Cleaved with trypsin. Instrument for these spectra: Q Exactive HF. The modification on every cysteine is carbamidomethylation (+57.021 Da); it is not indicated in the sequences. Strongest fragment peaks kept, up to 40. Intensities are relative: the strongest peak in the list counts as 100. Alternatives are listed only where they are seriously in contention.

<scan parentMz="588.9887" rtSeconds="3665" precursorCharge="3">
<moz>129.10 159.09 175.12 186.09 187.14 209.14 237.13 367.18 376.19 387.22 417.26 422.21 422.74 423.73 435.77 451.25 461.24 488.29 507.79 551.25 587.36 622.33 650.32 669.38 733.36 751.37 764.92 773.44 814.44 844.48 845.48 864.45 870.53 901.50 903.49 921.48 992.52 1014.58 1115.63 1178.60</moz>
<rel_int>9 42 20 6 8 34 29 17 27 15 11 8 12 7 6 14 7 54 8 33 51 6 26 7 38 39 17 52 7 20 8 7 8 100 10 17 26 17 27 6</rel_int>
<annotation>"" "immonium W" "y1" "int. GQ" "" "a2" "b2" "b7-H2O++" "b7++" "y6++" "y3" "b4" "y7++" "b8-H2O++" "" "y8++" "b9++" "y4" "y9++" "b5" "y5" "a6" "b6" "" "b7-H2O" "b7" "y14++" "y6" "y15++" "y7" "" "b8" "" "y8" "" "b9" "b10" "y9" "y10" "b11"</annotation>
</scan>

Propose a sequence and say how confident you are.
1. HVGQEVTIGAWVANKR (99%)

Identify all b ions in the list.
b2, b4, b5, b6, b7, b8, b9, b10 and b11.

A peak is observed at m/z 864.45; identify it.
m/z 864.45 corresponds to b8, i.e. the first 8 residues (HVGQEVTI), charge 1+.

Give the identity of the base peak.
m/z 901.50 is identified as y8, representing the last 8 residues (GAWVANKR), charge 1+.